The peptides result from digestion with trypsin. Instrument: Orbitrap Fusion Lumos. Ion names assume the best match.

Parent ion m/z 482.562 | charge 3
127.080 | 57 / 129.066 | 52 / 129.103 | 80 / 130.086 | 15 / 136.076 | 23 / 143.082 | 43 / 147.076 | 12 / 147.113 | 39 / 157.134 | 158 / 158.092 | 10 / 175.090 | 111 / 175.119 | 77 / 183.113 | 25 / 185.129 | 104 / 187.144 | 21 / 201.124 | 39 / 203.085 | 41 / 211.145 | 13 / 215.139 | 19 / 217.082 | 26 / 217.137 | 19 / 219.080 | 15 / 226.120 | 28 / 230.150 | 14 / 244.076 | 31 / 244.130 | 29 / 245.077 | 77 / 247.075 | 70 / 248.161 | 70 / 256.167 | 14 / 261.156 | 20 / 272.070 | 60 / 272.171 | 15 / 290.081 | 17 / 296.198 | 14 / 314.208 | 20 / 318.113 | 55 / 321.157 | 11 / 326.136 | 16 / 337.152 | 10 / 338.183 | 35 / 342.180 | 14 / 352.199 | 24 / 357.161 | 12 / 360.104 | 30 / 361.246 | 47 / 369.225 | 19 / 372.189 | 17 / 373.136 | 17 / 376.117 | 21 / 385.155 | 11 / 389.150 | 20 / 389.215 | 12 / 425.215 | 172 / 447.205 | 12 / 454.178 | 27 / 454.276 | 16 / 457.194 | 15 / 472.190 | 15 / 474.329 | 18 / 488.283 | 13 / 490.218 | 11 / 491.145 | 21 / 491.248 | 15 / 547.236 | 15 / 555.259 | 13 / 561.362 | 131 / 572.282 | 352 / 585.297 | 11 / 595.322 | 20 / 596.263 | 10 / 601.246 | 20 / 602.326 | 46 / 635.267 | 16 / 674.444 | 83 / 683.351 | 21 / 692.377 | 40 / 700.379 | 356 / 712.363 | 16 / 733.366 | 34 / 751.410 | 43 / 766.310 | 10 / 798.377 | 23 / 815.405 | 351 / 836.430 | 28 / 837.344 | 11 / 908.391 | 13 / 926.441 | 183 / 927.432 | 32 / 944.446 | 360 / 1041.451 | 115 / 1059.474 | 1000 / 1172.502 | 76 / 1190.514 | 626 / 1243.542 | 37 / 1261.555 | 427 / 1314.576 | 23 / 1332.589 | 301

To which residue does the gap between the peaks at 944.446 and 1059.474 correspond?
For a gap of 115.028, the match is aspartate (D), with residue mass 115.027.

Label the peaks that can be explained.
175.119 (y1+ +R), 338.183 (y2+ +Y), 425.215 (y3+ +S), 572.282 (y4+ +F), 700.379 (y5+ +K), 815.405 (y6+ +D), 944.446 (y7+ +E), 1059.474 (y8+ +D), 1190.514 (y9+ +M), 1261.555 (y10+ +A), 1332.589 (y11+ +A), 185.129 (b2+ +IA), 256.167 (b3+ +A), 158.092 (y1-NH3+), 321.157 (y2-NH3+), 555.259 (y4-NH3+), 683.351 (y5-NH3+), 342.180 (y5-NH3++), 798.377 (y6-NH3+), 926.441 (y7-H2O+), 1172.502 (y9-H2O+), 1243.542 (y10-H2O+), 1314.576 (y11-H2O+), 157.134 (a2+), 143.082 (internal AA), 175.090 (internal AM-CO), 203.085 (internal AM), 217.082 (internal DE-CO), 219.080 (internal MD-CO), 244.130 (internal DK), 245.077 (internal DE), 247.075 (internal MD), 318.113 (internal AMD), 360.104 (internal DED), 376.117 (internal MDE), 389.150 (internal AAMD), 491.145 (internal MDED), 136.076 (imm(Y))

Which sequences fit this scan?
- IAAMDEDKFSYR (99%)

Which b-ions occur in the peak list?
b2 and b3.

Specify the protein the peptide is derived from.
Uncharacterized protein (g.25368, A0A1B6EQF5, Cuerna arida), residues 40 to 51.

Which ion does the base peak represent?
m/z 1059.474 = y8+; the last 8 residues (DEDKFSYR), charge 1+.

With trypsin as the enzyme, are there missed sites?
Cleavage did not occur after K8; the total is 1.